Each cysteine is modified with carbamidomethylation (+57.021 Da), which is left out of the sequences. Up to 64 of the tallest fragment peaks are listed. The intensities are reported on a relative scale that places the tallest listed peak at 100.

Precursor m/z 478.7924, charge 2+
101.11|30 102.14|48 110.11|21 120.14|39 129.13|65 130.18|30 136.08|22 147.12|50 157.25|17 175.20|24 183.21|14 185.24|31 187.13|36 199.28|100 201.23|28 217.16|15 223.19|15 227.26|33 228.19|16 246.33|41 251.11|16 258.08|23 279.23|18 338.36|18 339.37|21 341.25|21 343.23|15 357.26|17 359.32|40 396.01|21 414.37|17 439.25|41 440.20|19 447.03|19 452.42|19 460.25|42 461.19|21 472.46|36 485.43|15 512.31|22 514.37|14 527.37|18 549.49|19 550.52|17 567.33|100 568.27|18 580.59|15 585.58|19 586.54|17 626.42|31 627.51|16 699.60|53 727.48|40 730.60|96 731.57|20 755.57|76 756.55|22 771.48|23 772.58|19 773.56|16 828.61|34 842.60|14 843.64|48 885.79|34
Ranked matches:
- AGENLILVK	high
Molecular formula: C43H77N11O13 | Monoisotopic mass: 955.5702 Da | Precursor mass error: +0.0 ppm | Share of listed intensity explained: 23% | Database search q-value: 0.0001 | Source protein: Large ribosomal subunit protein uL3 (rplC, Q9RXK2) | Residues: 177-185 | Residues the ladder does not order: none
Interpreted peaks:
147.12,y1
246.33,y2
359.32,y3
472.46,y4
585.58,y5
699.60,y6
828.61,y7
885.79,y8
129.13,b2
258.08,b3
485.43,b5
101.11,a2

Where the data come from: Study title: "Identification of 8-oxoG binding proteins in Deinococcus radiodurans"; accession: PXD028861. The biological material was derived from Deinococcus radiodurans R1 = ATCC 13939 = DSM 20539. Experimental condition: strain: R1 (ATCC 13939); material: whole-cell lysate; genotype: wild type; treatment: 8-oxoG-modified RNA bait; medium: TGY; time: harvested at OD600 0.8; extract: RNA affinity pull-down eluate. Enzyme used for proteolysis: trypsin. Fragmentation | HCD. MS2 resolution: low (0.5 m/z tolerance).